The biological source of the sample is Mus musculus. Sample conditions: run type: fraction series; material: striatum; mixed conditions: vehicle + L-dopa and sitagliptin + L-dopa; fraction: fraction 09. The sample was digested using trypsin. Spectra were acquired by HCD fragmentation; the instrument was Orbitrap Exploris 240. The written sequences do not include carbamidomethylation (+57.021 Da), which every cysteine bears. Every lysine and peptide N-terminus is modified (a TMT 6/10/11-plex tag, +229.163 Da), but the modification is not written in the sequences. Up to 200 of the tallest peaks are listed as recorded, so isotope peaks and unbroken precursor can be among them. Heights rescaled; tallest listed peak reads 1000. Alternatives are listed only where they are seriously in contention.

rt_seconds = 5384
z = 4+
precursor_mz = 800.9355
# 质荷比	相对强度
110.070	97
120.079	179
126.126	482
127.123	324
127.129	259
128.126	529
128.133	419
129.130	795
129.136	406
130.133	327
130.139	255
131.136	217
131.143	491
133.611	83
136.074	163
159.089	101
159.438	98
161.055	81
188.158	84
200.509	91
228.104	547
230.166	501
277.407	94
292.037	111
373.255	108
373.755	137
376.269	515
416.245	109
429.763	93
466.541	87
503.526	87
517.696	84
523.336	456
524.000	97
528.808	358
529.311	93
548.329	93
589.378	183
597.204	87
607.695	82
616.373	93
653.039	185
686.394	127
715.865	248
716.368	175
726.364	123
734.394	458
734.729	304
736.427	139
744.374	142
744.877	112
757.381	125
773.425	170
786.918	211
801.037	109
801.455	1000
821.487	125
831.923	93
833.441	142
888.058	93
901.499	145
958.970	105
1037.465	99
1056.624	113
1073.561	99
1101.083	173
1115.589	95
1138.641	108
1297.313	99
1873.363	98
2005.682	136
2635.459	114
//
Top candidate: WKPAN[Deamidated]LKDVTDEDLNSYFK (almost certain, 98%)
Modifications: deamidation on N5
Formula: C136[13C]16H234N28[15N]4O42
Explained intensity: 58%
Backbone bonds with an ion: 10 of 18
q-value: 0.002
Neutral mass: 3199.713 Da
Order taken from the database: K2-N5, L6-D8, V9-D11, L14-N15
Fragment assignments: imm(F) = 120.079, reporter = 126.126, reporter = 127.123, reporter = 127.129, reporter = 128.126, reporter = 128.133, reporter = 129.130, reporter = 129.136, reporter = 130.133, reporter = 130.139, reporter = 131.136, reporter = 131.143, imm(Y) = 136.074, imm(W) = 159.089, tag ion = 230.166, y(1) = 376.269, b(1) = 416.245, y(2) = 523.336, b(5)(2+) = 528.808, b(5)(2+) M+1 = 529.311, b(11)(3+) = 653.039, y(3) = 686.394, b(13)(3+) = 734.394, b(13)(3+) M+1 = 734.729, y(4) = 773.425, b(8)(2+) = 821.487, b(13)(2+) = 1101.083, y(7) = 1115.589